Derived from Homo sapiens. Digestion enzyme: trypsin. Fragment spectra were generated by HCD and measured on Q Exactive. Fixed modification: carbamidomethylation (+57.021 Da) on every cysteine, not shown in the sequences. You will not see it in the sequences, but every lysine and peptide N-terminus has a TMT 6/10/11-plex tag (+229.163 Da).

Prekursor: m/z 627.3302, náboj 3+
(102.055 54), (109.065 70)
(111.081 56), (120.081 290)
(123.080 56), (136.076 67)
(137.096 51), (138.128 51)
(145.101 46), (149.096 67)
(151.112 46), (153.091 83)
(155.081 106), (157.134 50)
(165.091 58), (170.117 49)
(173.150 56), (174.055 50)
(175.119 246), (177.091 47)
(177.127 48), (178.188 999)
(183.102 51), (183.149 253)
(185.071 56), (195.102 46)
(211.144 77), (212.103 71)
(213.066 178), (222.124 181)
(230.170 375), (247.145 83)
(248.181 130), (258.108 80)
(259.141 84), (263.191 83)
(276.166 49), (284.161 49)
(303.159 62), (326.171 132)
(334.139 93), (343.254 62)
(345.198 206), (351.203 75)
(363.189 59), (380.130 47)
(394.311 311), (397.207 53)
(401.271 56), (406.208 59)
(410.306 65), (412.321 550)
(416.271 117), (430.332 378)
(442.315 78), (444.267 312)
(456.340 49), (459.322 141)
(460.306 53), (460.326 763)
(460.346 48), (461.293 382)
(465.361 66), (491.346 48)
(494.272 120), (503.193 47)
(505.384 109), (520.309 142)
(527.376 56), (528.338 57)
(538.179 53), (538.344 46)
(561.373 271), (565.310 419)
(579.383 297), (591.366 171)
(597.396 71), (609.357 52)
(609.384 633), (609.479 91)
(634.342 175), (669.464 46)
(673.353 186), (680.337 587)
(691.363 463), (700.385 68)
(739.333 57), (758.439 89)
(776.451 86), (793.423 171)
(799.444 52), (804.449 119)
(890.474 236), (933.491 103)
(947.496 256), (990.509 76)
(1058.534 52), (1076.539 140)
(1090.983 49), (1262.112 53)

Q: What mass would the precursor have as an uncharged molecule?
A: Neutral mass: 1878.969 Da; formula: (m/z − 1.00728) × 3.

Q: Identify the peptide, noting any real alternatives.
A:
1) DVW(+3.99)GIEGPIDAAFTR (very likely, 90%)

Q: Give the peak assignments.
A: 102.055 [imm. E], 120.081 [imm. F], 175.119 [y1+], 230.170 [cleaved tag], 258.108 [int DAA], 259.141 [y2-NH3+], 276.166 [y2+], 326.171 [int PID], 345.198 [b1+], 397.207 [int IEGP], 406.208 [y3-NH3+], 416.271 [a2+], 444.267 [b2+], 494.272 [y4+], 565.310 [y5+], 634.342 [b3+], 673.353 [b4-H2O+], 680.337 [y6+], 691.363 [b4+], 776.451 [a5+], 793.423 [y7+], 804.449 [b5+], 890.474 [y8+], 933.491 [b6+], 947.496 [y9+], 990.509 [b7+], 1058.534 [y10-H2O+], 1076.539 [y10+]

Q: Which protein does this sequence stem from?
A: Vitronectin (VTN, P04004), residues 198 to 212.

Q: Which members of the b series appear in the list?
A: b1, b2, b3, b4, b5, b6 and b7.

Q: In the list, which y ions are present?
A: y1, y2, y4, y5, y6, y7, y8, y9 and y10.

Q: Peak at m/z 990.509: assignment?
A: Peak at m/z 990.509, assigned b7+: the first 7 residues (DVWGIEG), charge 1+.